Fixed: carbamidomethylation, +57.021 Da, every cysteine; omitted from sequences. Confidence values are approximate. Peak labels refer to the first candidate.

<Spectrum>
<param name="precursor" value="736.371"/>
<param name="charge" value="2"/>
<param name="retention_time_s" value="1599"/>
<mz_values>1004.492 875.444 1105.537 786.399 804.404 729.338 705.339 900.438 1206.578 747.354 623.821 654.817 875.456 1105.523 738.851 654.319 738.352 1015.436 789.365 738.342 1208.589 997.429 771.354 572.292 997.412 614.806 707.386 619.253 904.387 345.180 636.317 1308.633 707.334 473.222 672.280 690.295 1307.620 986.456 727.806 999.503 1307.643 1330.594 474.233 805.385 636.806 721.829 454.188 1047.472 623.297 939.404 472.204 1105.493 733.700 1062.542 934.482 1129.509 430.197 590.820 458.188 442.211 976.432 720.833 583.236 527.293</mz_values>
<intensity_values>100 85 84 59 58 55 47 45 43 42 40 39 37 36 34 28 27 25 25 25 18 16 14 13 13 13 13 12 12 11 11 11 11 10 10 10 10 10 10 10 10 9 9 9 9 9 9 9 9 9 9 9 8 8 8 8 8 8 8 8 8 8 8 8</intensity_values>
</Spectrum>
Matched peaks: 345.18 = y7²⁺, 786.40 = y8 +P, 900.44 = y9 +N, 999.50 = y10 +V, 473.22 = b4, 572.29 = b5 +V, 442.21 = y9-NH3²⁺, 1307.62 = b13-H2O, 1308.63 = b13-H2O M+1
Assignment: TLEEVNPEPASSAK
Confidence in the match: 90%
Lower-ranked matches: n/a
Modifications: none
Molecular formula: C62H102N16O25
Monoisotopic mass: 1470.7202 Da
Protein match: Uncharacterized protein (NEF87_004036, A0ABY6HWJ0)
Protein positions: 86-99
Organism: Candidatus Lokiarchaeum
Observed mass: 1470.727 Da

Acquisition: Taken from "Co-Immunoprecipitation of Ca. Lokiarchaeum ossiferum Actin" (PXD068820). Biological source: Candidatus Lokiarchaeum ossiferum. Experimental condition: material: formaldehyde-crosslinked cell lysate; treatment: anti-Lokiactin antibody pull-down; extract: immunoprecipitation, on-bead digest. Digested with trypsin. For these measurements the instrument was timsTOF HT.